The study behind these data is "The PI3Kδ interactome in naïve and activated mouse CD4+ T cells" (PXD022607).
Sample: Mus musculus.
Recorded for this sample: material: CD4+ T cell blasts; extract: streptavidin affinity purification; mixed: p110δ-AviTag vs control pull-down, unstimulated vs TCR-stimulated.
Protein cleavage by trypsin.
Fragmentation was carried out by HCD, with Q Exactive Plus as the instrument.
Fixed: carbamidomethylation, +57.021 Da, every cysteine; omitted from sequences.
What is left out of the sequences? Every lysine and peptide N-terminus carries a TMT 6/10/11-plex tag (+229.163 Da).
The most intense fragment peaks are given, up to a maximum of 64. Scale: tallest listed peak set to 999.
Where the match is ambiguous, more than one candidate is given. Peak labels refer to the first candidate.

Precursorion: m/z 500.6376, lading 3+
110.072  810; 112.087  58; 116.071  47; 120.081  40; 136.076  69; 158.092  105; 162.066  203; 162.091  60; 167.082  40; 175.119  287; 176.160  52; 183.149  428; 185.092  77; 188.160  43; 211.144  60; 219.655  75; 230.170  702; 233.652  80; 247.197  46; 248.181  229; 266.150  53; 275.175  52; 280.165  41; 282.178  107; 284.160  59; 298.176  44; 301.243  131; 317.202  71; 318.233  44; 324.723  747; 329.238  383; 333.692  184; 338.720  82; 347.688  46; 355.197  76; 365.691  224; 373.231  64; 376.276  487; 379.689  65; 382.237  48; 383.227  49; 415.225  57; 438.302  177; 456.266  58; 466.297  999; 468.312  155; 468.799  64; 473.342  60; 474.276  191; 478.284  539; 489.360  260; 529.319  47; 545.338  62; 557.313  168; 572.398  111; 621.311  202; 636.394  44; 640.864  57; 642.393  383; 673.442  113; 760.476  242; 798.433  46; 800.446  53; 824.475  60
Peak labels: 376.276 = y1 | 489.360 = y2 | 636.394 = y3 | 824.475 = y5 | 329.238 = b1 | 466.297 = b2 | 233.652 = b2++ | 282.178 = b3++ | 338.720 = b4++ | 382.237 = b5++ | 572.398 = y3-CH4SO | 673.442 = y4-CH4SO | 760.476 = y5-CH4SO | 545.338 = b3-H2O | 373.231 = b5-H2O++ | 301.243 = a1 | 438.302 = a2 | 280.165 = int(PIS-H2O) | 298.176 = int(PIS) | 110.072 = Imm-H | 230.170 = tag ion
Leading candidate: VHPISTM[+15.9949]IK, 99%
Modifications: oxidation on M7 | Molecular formula: C62[13C]8H120N14[15N]2O17S | Precursor error: -2.5 ppm | Backbone bonds with an ion: 8 of 8 | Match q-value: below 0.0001 | Protein match: L-lactate dehydrogenase A chain (Ldha, P06151) | Precursor neutral mass: 1498.891 Da